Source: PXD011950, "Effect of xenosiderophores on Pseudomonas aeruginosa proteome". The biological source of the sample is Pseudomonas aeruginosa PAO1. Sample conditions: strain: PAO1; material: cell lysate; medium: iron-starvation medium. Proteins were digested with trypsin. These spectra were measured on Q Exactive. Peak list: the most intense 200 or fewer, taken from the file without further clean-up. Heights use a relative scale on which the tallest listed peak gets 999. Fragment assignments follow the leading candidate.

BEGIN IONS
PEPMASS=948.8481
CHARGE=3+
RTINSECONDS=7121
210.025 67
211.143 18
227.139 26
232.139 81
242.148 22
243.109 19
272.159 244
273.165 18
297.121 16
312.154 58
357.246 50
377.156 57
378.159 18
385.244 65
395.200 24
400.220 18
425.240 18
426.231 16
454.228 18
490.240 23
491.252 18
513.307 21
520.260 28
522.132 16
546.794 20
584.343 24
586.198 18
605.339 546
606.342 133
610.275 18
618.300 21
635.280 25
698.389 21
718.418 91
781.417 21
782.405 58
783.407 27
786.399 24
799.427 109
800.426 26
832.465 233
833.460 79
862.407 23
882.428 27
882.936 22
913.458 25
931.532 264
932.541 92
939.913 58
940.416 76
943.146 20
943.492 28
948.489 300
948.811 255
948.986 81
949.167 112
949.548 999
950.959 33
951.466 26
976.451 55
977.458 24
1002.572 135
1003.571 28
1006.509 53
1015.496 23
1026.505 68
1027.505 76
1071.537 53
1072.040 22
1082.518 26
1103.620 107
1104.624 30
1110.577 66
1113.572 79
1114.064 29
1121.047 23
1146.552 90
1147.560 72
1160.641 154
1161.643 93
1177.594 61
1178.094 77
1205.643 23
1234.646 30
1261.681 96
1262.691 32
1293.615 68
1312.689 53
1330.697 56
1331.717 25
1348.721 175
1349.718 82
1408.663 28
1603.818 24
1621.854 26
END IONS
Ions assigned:
211.143  int(IP)
232.139  y2+
242.148  int(IQ)
272.159  b3+
273.165  b3+ M+1
312.154  int(PVD)
357.246  a4+
385.244  b4+
395.200  y3+
425.240  int(PVDI)
513.307  b5+
584.343  b6+
605.339  y5+
606.342  y5+ M+1
698.389  b7+
718.418  y6+
781.417  b8-H2O+
782.405  b8-NH3+
783.407  b8-NH3+ M+1
799.427  b8+
800.426  b8+ M+1
832.465  y7+
931.532  y8+
932.541  y8+ M+1
1002.572  y9+
1003.571  y9+ M+1
1103.620  y10+
1104.624  y10+ M+1
1110.577  b11+
1160.641  y11+
1161.643  y11+ M+1
1205.643  b12-H2O+
1261.681  y12+
1262.691  y12+ M+1
1330.697  y13-H2O+
1348.721  y13+
1349.718  y13+ M+1
1621.854  y16+
Top candidate: SALIQANTPVDISSVSTGTAVNIPLYGR, probability 90%
Molecular formula: C124H206N34O42 | Calculated mass: 2843.5029 Da | Explained intensity: 48% | Protein's organism: Pseudomonas aeruginosa | Stretches of unproven order: S1-L3, P9-D11, S13-V15, P24-L25, G27-R28